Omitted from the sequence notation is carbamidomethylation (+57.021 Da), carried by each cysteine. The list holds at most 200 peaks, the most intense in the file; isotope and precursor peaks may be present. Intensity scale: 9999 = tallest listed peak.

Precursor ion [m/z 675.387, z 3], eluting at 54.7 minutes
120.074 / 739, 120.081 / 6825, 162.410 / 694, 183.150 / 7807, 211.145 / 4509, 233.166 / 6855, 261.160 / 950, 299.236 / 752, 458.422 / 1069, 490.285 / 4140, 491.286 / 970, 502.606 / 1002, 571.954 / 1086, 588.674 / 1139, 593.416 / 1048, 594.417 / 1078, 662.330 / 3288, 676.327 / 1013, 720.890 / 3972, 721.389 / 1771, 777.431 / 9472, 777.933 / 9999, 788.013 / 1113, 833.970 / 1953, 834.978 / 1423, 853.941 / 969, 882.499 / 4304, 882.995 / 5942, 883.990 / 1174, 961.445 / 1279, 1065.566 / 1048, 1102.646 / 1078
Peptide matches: {"FLPLLLRPLPSDGDIAMR": "good, 90%"}
Calculated mass: 2023.1289 Da | Intensity explained: 83% | Cleavages seen: 7 of 17 | From protein: Golgi-associated RAB2 interactor protein 5A (GARIN5A, Q6IPT2) | Protein positions: 48-65 | Protein's organism: Homo sapiens | Residues whose order the peaks leave open: F1-L2, L6-L9, P10-D12, G13-D14, I15-R18
Marked peaks: 120.08 -> immonium F, 183.15 -> int(LP-CO), 211.15 -> int(LP), 233.17 -> a2, 261.16 -> b2, 490.29 -> y4, 491.29 -> y4 isotope, 593.42 -> int(PLLLR), 662.33 -> y6, 720.89 -> y13 2+, 721.39 -> y13 2+ isotope, 777.43 -> y14 2+, 777.93 -> y14 2+ isotope, 833.97 -> y15 2+, 882.50 -> y16 2+, 883.00 -> y16 2+ isotope, 961.45 -> y9

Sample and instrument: Species: Homo sapiens. Digestion: trypsin. MS/MS fragmentation: HCD.